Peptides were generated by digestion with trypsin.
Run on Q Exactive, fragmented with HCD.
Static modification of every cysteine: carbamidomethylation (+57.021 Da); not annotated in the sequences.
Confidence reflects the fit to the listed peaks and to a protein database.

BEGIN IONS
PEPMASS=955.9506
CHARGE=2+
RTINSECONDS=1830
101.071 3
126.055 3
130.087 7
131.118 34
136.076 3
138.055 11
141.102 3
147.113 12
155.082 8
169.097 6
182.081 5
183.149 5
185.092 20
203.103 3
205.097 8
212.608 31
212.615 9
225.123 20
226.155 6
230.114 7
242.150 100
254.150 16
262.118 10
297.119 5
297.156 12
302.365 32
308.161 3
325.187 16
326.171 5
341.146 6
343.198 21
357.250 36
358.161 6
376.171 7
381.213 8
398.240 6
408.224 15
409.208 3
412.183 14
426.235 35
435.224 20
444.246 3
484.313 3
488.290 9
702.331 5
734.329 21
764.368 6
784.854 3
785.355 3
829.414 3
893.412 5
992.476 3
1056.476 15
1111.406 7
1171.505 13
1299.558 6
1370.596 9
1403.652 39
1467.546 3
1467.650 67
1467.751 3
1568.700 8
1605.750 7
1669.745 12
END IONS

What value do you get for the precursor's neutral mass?
The neutral mass is 1909.887 Da, from (m/z − 1.00728) × 2.

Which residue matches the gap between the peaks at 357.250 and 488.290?
The gap comes to 131.040. The residue that fits is methionine (M), residue mass 131.040.

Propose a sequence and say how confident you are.
1. LQTTPAQDYEM[Oxidation]EMPIK - 98%

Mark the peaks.
101.071 imm(Q) | 130.087 y1-NH3 | 136.076 imm(Y) | 141.102 PA-CO internal | 147.113 y1 | 169.097 PA internal | 185.092 TT-H2O internal | 203.103 TT internal | 225.123 b2-NH3 | 230.114 QT internal | 242.150 b2 | 297.156 PAQ internal | 325.187 b3-H2O | 326.171 b3-NH3 | 343.198 b3 | 357.250 y3 | 412.183 PAQD internal | 426.235 b4-H2O | 444.246 b4 | 488.290 y4 | 702.331 y12-CH4SO^2 | 734.329 y12^2 | 764.368 y6 | 784.854 y13^2 | 785.355 y13^2+i | 829.414 y7-CH4SO | 893.412 y7 | 992.476 y8-CH4SO | 1056.476 y8 | 1171.505 y9 | 1299.558 y10 | 1370.596 y11 | 1403.652 y12-CH4SO | 1467.650 y12 | 1568.700 y13 | 1605.750 y14-CH4SO | 1669.745 y14

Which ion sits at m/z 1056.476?
It is y8 at m/z 1056.476: the last 8 residues (YEMEMPIK), charge 1+.